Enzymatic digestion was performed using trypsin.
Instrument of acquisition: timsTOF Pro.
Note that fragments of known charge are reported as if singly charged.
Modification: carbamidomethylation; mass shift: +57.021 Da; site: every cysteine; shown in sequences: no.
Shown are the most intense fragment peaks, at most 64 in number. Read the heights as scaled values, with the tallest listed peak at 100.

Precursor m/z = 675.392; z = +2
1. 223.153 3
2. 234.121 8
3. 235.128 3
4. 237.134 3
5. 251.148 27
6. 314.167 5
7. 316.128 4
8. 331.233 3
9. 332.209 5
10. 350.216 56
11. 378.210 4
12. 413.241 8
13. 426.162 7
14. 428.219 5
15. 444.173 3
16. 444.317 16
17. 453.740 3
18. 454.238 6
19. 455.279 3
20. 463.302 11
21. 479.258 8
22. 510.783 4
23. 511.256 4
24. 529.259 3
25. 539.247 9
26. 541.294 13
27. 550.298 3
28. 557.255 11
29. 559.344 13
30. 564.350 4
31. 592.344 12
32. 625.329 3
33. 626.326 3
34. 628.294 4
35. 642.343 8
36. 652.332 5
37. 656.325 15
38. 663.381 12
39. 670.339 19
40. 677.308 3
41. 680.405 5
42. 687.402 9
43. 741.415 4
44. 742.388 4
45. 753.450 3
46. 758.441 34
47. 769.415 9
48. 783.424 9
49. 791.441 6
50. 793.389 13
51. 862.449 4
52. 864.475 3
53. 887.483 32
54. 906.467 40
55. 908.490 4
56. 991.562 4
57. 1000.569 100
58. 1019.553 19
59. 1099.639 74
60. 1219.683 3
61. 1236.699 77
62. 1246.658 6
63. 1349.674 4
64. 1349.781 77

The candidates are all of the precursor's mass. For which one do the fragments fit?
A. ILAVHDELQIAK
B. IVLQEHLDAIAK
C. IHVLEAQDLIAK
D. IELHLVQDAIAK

C, peptide IHVLEAQDLIAK. Matching the b and y ions to the spectrum gives 3 for A, 3 for B, 18 for C and 3 for D.

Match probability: 99%
Peaks accounted for:
* 1000.57 = y9
* 1236.70 = y11
* 1349.78 = p
* 1099.64 = y10
* 350.22 = b3
* 906.47 = b8
* 758.44 = y7
* 887.48 = y8
* 251.15 = b2
* 1019.55 = b9
* 444.32 = y4
* 559.34 = y5
* 663.38 = b6
* 592.34 = b5
* 463.30 = b4
* 687.40 = y6
* 479.26 = internal HVLE
* 413.24 = internal VLEA
* 791.44 = b7
* 332.21 = b3-H2O
* 564.35 = a5
* 991.56 = a9
* 741.42 = y7-NH3
* 331.23 = y3
* 223.15 = a2
* 453.74 = b8²⁺
* 444.17 = internal EAQD
* 237.13 = internal HV